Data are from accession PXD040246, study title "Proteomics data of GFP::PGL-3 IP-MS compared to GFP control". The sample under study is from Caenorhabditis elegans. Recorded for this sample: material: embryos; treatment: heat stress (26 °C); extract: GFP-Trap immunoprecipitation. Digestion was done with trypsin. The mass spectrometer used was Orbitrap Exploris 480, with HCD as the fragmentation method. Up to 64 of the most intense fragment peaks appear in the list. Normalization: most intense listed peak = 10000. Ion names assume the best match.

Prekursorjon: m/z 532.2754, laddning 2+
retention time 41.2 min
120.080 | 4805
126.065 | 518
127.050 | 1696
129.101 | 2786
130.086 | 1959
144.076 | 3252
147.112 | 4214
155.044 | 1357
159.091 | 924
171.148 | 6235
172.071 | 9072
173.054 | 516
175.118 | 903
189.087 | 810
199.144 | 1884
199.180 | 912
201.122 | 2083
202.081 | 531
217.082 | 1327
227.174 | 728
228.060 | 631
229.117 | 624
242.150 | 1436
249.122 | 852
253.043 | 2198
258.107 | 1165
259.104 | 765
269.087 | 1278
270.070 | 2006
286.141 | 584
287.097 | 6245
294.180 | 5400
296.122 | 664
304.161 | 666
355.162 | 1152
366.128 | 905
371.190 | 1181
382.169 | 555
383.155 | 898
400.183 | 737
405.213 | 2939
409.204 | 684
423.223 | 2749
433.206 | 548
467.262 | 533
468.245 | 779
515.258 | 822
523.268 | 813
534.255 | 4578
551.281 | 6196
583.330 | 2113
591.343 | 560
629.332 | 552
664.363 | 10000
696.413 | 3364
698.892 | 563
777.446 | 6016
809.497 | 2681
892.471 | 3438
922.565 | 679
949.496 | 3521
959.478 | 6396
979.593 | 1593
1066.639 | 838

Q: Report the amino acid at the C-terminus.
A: It is lysine (K).

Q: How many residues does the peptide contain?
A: Its length is 9 residues.

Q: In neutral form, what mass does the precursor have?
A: Evaluating 2 × (m/z − 1.00728) gives 1062.536 Da.

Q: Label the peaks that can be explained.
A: 664.363 = y_5, 172.071 = b_2, 287.097 = b_3, 551.281 = y_4, 777.446 = y_6, 294.180 = y_2, 120.080 = immonium F, 534.255 = y_4-17, 147.112 = y_1, 949.496 = y_8, 892.471 = y_7, 144.076 = a_2, 405.213 = y_3-18, 129.101 = y_1-18, 423.223 = y_3, 201.122 = DL-28 internal, 270.070 = b_3-17, 130.086 = y_1-17, 242.150 = LQ internal, 155.044 = b_2-17, 269.087 = b_3-18, 371.190 = LQE internal, 258.107 = QE internal, 199.180 = LL-28 internal, 383.155 = b_4-17, 523.268 = precursor-18^2, 259.104 = a_3, 400.183 = b_4, 227.174 = LL internal, 229.117 = DL internal, 286.141 = GDL internal, 382.169 = b_4-18, 173.054 = GD internal

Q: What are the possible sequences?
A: NGDLLQEFK
Chance of being right: 99%

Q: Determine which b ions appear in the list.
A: b2, b3 and b4.